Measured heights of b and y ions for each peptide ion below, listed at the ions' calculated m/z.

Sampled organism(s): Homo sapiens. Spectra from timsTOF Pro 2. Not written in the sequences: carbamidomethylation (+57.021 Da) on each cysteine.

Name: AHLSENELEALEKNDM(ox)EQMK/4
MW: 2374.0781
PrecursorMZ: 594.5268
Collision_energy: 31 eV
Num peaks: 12
512.241 527 b9^2+
538.262 251 b5
547.759 999 b10^2+
641.294 833 y10^2+
652.305 402 b6
676.813 343 y11^2+
741.334 557 y12^2+
781.348 170 b7
797.317 313 y6
847.405 295 b15^2+
894.432 531 b8
911.360 321 y7

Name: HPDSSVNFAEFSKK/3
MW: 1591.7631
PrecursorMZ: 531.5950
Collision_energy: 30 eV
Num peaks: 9
362.240 941 y3
442.698 982 b8^2+
524.210 749 b5
535.287 799 y9^2+
623.278 999 b6
638.351 782 y5
709.388 874 y6
728.359 483 y13^2+
737.321 483 b7

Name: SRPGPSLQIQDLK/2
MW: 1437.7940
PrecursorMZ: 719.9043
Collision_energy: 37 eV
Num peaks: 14
244.140 694 b2
260.197 694 y2
341.193 727 b3
375.224 441 y3
503.282 441 y4
582.299 470 b6
616.366 373 y5
695.383 480 b7
823.442 999 b8
936.526 509 b9
1041.594 490 y9
1179.612 470 b11
1195.668 437 y11
1292.696 315 b12

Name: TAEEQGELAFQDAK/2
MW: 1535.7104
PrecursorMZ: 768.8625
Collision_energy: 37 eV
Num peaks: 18
302.135 734 b3
333.177 521 y3
431.177 937 b4
461.235 495 y4
559.236 517 b5
608.304 566 y5
616.257 601 b6
679.341 853 y6
745.300 336 b7
792.425 420 y7
858.384 517 b8
921.468 858 y8
929.421 221 b9
978.489 999 y9
1106.548 504 y10
1235.590 398 y11
1364.633 274 y12
1390.612 270 b13